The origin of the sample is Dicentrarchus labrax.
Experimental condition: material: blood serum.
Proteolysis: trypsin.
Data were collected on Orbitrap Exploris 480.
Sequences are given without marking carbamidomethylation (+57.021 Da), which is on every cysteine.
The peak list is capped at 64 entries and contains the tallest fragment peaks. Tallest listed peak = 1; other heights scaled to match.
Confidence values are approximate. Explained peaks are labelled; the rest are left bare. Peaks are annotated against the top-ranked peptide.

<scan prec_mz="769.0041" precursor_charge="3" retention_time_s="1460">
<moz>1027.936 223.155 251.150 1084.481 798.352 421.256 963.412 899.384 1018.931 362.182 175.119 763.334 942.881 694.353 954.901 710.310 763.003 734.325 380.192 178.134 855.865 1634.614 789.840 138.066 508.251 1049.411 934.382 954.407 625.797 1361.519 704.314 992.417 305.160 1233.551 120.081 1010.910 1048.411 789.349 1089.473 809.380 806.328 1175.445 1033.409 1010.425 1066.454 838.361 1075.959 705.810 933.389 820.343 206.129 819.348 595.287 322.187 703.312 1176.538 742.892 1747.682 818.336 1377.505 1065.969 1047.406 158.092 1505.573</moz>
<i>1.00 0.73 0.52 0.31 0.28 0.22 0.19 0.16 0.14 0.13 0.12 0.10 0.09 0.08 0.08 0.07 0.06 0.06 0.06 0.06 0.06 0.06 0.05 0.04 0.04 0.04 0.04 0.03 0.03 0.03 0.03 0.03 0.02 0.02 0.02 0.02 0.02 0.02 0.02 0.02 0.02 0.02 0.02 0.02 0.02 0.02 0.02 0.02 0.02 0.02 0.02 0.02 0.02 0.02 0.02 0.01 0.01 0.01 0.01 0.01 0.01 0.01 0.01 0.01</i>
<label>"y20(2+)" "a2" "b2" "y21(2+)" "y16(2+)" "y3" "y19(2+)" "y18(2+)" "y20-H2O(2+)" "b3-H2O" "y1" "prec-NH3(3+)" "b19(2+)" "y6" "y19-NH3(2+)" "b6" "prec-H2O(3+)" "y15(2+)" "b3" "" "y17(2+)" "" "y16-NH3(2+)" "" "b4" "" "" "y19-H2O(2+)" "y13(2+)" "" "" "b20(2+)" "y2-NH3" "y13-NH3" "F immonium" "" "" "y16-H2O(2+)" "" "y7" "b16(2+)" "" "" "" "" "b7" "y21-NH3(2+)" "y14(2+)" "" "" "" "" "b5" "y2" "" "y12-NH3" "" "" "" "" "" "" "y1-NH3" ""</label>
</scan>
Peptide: HIEQSDQGCGGGGGRDSADVFR
Posterior probability: 0.99
Molecular formula: C91H141N33O36S
Bonds covered: 14 of 21